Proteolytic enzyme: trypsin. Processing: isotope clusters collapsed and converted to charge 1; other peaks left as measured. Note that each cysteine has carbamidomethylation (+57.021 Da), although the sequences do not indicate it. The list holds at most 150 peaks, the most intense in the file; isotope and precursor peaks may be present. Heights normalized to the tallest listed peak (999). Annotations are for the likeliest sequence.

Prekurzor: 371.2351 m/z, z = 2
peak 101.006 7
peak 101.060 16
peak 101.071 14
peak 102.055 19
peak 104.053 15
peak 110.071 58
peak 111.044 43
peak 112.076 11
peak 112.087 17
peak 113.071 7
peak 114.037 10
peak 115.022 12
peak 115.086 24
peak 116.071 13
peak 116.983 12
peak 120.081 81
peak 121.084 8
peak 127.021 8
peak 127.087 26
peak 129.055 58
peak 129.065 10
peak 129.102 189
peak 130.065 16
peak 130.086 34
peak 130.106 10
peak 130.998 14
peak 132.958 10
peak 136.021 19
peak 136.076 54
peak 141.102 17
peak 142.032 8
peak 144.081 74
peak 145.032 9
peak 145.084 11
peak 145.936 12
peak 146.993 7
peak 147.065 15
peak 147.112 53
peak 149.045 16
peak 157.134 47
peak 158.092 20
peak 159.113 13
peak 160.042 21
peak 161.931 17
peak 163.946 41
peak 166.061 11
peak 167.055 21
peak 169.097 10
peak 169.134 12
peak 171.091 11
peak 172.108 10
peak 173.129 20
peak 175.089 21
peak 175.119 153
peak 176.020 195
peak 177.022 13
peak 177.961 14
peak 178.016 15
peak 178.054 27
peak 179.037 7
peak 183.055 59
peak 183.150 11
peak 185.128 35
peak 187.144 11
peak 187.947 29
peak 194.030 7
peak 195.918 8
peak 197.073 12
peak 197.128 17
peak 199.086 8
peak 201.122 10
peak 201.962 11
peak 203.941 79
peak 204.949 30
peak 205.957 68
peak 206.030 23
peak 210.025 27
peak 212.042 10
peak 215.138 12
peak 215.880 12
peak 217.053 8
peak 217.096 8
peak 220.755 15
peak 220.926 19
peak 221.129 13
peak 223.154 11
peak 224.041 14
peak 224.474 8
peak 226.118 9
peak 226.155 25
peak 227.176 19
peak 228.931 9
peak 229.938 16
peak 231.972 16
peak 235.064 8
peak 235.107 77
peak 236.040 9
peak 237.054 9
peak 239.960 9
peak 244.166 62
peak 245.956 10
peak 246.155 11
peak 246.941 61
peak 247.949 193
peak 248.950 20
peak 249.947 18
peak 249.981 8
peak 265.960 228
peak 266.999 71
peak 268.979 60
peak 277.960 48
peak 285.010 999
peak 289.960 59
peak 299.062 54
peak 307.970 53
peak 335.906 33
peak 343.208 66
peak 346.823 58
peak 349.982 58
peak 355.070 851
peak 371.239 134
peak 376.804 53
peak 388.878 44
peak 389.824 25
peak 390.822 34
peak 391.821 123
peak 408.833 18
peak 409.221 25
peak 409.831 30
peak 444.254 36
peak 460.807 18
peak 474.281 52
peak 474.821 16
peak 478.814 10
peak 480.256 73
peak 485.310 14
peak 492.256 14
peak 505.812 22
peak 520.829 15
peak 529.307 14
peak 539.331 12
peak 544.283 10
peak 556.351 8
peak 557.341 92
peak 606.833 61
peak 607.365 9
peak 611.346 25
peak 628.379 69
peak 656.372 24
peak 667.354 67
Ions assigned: 175.12 (y_1 +R), 246.16 (y_2 +A), 343.21 (y_3 +P), 444.25 (y_4 +T), 557.34 (y_5 +L), 628.38 (y_6 +A), 185.13 (b_2 +LA), 158.09 (y_1-17), 539.33 (y_5-18), 611.35 (y_6-17), 157.13 (a_2), 112.09 (imm R-17)
Matches:
1. LALTPAR | very likely
PTMs: none
Formula: C33H60N10O9
Calculated monoisotopic mass: 740.4545 Da
Mass error: +1.6 ppm
Bonds covered: 6 of 6
Order not fixed by the main ion series: none